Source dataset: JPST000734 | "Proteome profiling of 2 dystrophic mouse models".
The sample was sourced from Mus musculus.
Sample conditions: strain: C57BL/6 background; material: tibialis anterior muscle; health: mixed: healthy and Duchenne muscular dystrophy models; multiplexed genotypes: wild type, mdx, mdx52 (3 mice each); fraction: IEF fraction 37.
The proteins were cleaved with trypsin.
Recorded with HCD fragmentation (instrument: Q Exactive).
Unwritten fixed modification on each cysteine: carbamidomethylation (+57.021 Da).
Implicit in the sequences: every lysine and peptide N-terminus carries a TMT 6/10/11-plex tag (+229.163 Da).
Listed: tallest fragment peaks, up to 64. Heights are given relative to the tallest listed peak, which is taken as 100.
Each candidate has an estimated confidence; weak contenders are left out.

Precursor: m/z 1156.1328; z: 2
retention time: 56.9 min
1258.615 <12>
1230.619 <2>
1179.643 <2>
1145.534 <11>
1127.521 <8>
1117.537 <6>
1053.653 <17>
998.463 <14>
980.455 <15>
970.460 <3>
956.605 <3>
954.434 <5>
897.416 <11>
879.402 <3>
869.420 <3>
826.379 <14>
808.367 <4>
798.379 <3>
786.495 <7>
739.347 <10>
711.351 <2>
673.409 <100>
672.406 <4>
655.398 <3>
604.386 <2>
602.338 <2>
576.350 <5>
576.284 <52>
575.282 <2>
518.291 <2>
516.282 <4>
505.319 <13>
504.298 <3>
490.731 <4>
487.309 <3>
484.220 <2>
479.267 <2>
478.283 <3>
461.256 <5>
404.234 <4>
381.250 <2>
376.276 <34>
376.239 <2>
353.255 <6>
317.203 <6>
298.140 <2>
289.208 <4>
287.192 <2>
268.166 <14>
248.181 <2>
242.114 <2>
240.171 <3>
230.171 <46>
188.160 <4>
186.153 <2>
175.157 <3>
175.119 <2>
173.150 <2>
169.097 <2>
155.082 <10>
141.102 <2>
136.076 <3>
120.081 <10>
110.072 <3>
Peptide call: SSGDYSATFLPGLIPAEK (confidence 0.99)
PTMs: only the fixed ones
Chemical formula: C100[13C]8H169N21[15N]2O32
Monoisotopic mass: 2310.2513 Da
Matched intensity: 86%
Cleavages seen: 15 of 17
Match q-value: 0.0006
Protein's organism: Mus musculus
Order not fixed by the main ion series: G12-L13, P15-A16
Peaks accounted for: 376.276: y1 | 505.319: y2 | 673.409: y4 | 786.495: y5 | 956.605: y7 | 1053.653: y8 | 317.203: b1 | 404.234: b2 | 461.256: b3 | 576.284: b4 | 739.347: b5 | 826.379: b6 | 897.416: b7 | 998.463: b8 | 1145.534: b9 | 1258.615: b10 | 487.309: y2-H2O | 655.398: y4-H2O | 808.367: b6-H2O | 879.402: b7-H2O | 980.455: b8-H2O | 1127.521: b9-H2O | 289.208: a1 | 376.239: a2 | 711.351: a5 | 798.379: a6 | 869.420: a7 | 1117.537: a9 | 1230.619: a10 | 141.102: int(PA-CO) | 155.082: int(PG) | 169.097: int(PA) | 268.166: int(LPG) | 298.140: int(PAE) | 381.250: int(LPGL) | 120.081: Imm-F | 136.076: Imm-Y | 230.171: cleaved tag